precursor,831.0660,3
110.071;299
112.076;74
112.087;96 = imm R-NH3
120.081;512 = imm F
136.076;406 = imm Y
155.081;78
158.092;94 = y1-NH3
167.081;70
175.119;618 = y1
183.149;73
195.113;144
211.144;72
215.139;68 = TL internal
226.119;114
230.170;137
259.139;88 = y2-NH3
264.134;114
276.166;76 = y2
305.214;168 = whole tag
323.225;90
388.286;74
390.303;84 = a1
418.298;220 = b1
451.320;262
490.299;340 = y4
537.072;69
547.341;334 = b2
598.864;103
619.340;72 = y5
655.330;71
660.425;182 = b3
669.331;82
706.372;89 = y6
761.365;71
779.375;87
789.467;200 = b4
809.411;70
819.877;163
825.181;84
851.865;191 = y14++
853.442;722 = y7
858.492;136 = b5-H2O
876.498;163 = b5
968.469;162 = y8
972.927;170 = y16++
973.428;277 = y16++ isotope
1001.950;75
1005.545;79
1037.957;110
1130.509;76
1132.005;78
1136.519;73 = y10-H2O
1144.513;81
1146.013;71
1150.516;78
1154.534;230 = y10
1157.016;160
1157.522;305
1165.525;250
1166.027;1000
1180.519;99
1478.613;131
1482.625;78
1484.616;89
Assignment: [TMTpro]-IEIESFYEGEDFSETLTR + a sodium ion in place of a proton (+21.982 Da) (site open)
Chance of being right: 0.90
From protein: Endoplasmic reticulum chaperone BiP (HSPA5, P11021)
Location: 307-324
Protein's organism: Homo sapiens
Measured neutral mass: 2490.176 Da

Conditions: The sample analysed here came from Homo sapiens. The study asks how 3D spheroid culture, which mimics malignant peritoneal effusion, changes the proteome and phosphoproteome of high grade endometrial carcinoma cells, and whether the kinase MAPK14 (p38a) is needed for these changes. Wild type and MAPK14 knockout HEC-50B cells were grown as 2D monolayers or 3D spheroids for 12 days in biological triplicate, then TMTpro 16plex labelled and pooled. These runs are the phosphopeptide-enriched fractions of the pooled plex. enzyme=trypsin. Fragmentation was carried out by HCD, with Orbitrap Exploris 480 as the instrument.